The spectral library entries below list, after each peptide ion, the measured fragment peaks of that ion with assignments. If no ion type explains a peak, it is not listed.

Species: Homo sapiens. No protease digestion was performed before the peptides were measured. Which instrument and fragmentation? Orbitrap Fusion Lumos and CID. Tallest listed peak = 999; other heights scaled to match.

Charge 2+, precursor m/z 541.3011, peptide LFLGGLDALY
> 182.081/206 = y1+
> 295.165/98 = y2+
> 300.156/164 = internal LDA
> 374.244/45 = b3+
> 481.229/754 = y4+
> 601.370/999 = b6+
> 708.358/56 = y7+
> 716.400/36 = b7+
> 787.432/35 = b8+
> 900.519/587 = b9+
How sure: almost certain, 99%